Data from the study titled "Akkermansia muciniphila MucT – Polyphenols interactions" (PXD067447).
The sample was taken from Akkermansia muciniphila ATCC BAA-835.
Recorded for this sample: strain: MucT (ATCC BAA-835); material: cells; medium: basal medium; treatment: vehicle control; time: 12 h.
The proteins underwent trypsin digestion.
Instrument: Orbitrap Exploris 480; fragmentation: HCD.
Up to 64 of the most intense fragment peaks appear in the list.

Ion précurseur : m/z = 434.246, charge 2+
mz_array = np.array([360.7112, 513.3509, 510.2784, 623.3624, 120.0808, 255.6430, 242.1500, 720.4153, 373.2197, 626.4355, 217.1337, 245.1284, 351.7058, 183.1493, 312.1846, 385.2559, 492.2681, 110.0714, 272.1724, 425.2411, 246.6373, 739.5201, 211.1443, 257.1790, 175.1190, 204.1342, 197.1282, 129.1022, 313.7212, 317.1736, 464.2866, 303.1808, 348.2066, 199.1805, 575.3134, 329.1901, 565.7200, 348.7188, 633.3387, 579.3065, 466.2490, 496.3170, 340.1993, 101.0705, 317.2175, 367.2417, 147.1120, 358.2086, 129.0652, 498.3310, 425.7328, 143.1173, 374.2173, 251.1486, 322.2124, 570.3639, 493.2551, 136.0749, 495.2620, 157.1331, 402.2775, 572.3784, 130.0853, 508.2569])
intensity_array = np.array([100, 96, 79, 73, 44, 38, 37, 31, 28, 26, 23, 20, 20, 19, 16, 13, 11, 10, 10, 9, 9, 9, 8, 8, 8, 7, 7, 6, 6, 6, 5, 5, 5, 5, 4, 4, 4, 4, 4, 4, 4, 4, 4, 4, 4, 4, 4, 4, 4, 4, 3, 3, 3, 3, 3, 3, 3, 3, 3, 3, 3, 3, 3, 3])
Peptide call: FPLHTPR (0.99)
Cleavages seen: 6 of 6
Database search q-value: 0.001
Species: Akkermansia muciniphila
Precursor neutral mass: 866.477 Da
Specificity: one end was not made by the enzyme
Stretches of unproven order: none
Annotated peaks: y(1) = 175.1190; y(2) = 272.1724; y(3) = 373.2197; y(4) = 510.2784; y(4)^2+ = 255.6430; y(5) = 623.3624; y(5)^2+ = 312.1846; y(6) = 720.4153; y(6)^2+ = 360.7112; b(2) = 245.1284; b(3) = 358.2086; y(4)-H2O = 492.2681; y(4)-NH3 = 493.2551; y(4)-H2O^2+ = 246.6373; y(5)-H2O^2+ = 303.1808; y(6)-H2O^2+ = 351.7058; b(3)-H2O = 340.1993; a(2) = 217.1337; prec-H2O^2+ = 425.2411; prec-NH3^2+ = 425.7328; int PL-CO = 183.1493; int PL = 211.1443; int LH = 251.1486; H immonium = 110.0714; F immonium = 120.0808